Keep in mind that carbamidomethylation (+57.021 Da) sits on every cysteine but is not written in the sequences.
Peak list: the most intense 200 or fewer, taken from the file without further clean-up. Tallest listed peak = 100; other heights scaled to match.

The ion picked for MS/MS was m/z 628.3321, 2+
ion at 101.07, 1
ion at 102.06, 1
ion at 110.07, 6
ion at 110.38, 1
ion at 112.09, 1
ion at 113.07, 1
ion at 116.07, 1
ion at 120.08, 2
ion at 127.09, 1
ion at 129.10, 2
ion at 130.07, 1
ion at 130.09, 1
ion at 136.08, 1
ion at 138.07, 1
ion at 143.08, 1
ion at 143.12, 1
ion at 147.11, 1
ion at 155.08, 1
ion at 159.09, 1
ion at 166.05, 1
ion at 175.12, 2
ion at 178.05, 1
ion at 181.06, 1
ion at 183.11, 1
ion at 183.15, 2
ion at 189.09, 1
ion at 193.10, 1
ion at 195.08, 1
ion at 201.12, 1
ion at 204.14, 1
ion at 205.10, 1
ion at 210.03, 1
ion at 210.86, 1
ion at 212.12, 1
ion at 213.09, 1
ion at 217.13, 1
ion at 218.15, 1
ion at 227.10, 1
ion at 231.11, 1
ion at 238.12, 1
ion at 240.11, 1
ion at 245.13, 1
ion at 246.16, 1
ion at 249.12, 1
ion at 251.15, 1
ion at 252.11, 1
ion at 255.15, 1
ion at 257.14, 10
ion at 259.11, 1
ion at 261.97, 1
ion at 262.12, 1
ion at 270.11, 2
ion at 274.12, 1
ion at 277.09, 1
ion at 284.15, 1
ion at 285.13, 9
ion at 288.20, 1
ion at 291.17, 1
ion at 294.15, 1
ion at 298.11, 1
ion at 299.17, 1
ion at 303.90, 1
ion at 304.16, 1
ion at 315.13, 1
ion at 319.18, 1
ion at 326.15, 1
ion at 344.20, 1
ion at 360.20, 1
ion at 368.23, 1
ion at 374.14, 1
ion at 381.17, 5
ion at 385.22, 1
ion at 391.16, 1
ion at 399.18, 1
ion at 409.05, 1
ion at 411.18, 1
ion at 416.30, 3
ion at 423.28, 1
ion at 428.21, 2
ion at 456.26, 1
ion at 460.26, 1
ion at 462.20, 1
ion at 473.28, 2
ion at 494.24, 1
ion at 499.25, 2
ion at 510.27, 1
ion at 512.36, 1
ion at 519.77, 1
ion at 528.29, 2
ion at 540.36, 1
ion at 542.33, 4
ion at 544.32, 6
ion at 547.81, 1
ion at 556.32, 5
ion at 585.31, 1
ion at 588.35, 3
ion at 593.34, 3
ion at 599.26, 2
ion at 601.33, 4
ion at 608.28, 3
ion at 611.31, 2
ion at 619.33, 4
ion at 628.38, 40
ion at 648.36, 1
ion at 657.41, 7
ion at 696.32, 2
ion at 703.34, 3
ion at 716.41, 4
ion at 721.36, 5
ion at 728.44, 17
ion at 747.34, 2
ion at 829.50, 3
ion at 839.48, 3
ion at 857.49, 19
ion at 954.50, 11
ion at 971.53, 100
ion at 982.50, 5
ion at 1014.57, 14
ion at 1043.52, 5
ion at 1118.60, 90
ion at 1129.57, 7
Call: HFNEALALNAR, 99%
Calculated mass: 1254.6469 Da | Error: +2.2 ppm | Explained intensity: 65% | Cleavages seen: 10 of 10 | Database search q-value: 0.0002 | Neutral mass: 1254.650 Da
Peak identities: 175.12 -> y1 +R, 246.16 -> y2 +A, 360.20 -> y3 +N, 473.28 -> y4 +L, 544.32 -> y5 +A, 657.41 -> y6 +L, 728.44 -> y7 +A, 857.49 -> y8 +E, 971.53 -> y9 +N, 1118.60 -> y10 +F, 285.13 -> b2 +HF, 399.18 -> b3 +N, 599.26 -> b5 +EA, 456.26 -> y4-NH3, 839.48 -> y8-H2O, 954.50 -> y9-NH3, 381.17 -> b3-H2O, 257.14 -> a2, 619.33 -> precursor-H2O^2, 262.12 -> internal FN, 299.17 -> internal ALN, 315.13 -> internal NEA, 391.16 -> internal FNE, 462.20 -> internal FNEA, 102.06 -> immonium E, 110.07 -> immonium H, 112.09 -> immonium R-NH3, 120.08 -> immonium F

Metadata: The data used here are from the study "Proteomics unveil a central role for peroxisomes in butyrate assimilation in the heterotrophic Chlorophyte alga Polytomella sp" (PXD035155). Sample origin: Polytomella sp. SAG 198.80. The sample: strain: SAG 198.80; material: cells; medium: HAP medium with acetate (1 gC/L); time: exponential growth phase. Digestion was done with trypsin. The spectra were recorded on Q Exactive HF.